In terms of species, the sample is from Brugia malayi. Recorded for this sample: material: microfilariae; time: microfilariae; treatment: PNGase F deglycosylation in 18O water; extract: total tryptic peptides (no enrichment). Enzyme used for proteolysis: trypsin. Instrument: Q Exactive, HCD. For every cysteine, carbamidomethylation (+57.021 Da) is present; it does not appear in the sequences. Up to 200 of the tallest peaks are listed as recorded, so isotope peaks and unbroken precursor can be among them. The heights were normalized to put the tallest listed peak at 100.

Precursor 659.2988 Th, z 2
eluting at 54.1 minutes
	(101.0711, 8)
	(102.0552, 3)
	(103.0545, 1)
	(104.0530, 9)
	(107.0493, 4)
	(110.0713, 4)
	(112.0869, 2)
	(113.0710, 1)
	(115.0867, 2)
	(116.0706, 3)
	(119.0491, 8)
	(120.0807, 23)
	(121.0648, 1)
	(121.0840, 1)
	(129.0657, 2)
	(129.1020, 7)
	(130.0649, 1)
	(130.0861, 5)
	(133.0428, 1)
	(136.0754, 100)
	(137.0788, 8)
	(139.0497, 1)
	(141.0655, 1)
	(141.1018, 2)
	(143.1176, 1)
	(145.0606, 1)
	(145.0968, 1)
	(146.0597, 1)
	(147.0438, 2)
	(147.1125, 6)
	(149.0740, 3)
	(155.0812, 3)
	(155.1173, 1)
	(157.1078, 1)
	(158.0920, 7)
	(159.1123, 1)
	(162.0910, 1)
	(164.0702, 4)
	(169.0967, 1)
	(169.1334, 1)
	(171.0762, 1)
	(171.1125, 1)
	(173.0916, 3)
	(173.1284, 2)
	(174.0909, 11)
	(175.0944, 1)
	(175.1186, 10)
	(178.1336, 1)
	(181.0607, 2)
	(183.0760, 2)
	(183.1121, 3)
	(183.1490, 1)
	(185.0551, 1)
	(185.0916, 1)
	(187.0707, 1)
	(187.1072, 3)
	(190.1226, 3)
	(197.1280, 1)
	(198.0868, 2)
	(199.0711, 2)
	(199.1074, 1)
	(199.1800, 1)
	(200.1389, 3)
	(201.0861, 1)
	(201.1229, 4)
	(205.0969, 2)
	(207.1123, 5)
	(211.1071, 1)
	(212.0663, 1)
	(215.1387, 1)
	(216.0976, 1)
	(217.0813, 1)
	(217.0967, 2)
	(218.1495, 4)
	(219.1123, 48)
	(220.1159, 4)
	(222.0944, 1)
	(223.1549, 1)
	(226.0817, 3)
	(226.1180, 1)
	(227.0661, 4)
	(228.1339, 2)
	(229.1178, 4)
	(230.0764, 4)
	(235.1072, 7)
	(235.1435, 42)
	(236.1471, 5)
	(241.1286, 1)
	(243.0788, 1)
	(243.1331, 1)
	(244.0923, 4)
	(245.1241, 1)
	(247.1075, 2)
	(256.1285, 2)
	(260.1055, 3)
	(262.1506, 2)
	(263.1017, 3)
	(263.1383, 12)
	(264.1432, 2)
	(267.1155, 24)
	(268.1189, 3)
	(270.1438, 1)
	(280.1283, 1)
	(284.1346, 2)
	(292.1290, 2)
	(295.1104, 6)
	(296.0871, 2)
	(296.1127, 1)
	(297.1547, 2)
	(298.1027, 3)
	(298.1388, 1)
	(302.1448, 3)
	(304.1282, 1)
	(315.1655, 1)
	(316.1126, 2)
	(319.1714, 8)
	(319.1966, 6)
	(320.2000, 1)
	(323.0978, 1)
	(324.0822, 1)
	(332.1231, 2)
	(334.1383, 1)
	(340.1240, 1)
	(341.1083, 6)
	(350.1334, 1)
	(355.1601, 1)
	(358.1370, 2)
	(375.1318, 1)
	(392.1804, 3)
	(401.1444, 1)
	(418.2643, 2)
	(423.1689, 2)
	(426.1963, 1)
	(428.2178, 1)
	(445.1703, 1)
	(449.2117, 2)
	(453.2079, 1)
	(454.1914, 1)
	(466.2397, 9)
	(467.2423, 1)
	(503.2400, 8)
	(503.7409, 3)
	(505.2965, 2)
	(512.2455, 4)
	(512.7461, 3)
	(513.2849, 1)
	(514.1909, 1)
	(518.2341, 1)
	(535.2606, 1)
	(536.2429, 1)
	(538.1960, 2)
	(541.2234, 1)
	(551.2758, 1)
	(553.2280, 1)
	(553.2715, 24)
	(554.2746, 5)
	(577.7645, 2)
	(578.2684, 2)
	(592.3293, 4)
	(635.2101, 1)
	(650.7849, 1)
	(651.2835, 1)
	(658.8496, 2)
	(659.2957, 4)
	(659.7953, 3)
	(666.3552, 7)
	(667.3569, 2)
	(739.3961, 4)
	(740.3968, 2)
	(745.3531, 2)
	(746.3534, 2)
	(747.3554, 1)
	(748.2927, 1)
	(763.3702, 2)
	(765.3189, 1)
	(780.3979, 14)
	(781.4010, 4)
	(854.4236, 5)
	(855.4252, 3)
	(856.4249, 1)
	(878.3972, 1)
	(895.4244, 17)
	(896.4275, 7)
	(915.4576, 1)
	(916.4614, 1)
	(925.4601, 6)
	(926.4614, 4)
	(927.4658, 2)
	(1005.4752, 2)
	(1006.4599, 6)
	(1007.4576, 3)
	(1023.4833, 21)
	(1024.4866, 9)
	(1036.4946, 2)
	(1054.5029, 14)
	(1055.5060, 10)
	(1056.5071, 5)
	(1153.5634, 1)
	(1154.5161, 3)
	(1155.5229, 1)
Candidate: YMQDNLSFGSR
Confidence: confident, 99%
PTMs: none
Error: +0.8 ppm
Bond coverage: 10 of 10
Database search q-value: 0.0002
Protein match: T-complex protein 1 subunit alpha (Bma-cct-1, A0A0K0JJG4)
Measured neutral mass: 1316.583 Da
Order taken from the database: none
Peak annotations:
mz,ion
101.0711,imm(Q)
104.0530,imm(M)
112.0869,imm(R-NH3)
120.0807,imm(F)
121.0840,imm(F) M+1
136.0754,imm(Y)
137.0788,imm(Y) M+1
145.0606,GS internal
157.1078,y1-H2O+
158.0920,y1-NH3+
173.1284,LS-CO internal
175.1186,y1+
183.1121,LS-H2O internal
200.1389,NL-CO internal
201.1229,LS internal
205.0969,FG internal
207.1123,SF-CO internal
216.0976,QD-CO internal
217.0967,SF-H2O internal
228.1339,NL internal
230.0764,DN internal
235.1072,SF internal
244.0923,QD internal
245.1241,y2-NH3+
260.1055,MQ internal
262.1506,y2+
267.1155,a2+
268.1189,a2+ M+1
292.1290,SFG internal
295.1104,b2+
296.1127,b2+ M+1
297.1547,NLS-H2O internal
302.1448,y3-NH3+
315.1655,NLS internal
319.1714,y3+
358.1370,QDN internal
375.1318,MQD internal
423.1689,b3+
449.2117,y4-NH3+
466.2397,y4+
467.2423,y4+ M+1
503.2400,y9-H2O++
503.7409,y9-H2O++ M+1
512.2455,y9++
512.7461,y9++ M+1
535.2606,y5-H2O+
536.2429,y5-NH3+
538.1960,b4+
553.2715,y5+
554.2746,y5+ M+1
577.7645,y10++
578.2684,y10++ M+1
635.2101,b5-NH3+
650.7849,precursor-NH3++
651.2835,precursor-NH3++ M+1
659.2957,precursor++
659.7953,precursor++ M+1
666.3552,y6+
667.3569,y6+ M+1
748.2927,b6-NH3+
763.3702,y7-NH3+
765.3189,b6+
780.3979,y7+
781.4010,y7+ M+1
878.3972,y8-NH3+
895.4244,y8+
896.4275,y8+ M+1
1005.4752,y9-H2O+
1006.4599,y9-NH3+
1007.4576,y9-NH3+ M+1
1023.4833,y9+
1024.4866,y9+ M+1
1154.5161,y10+
1155.5229,y10+ M+1
Probable co-eluting peptide: YVEADFSSVTAK (2+), giving y1+ 147.1125, y2+ 218.1495, b2+ 263.1383, y3+ 319.1966, b3+ 392.1804, y4+ 418.2643, y5+ 505.2965, y6+ 592.3293, y7+ 739.3961, y8+ 854.4236, y9+ 925.4601, y10+ 1054.5029, y11+ 1153.5634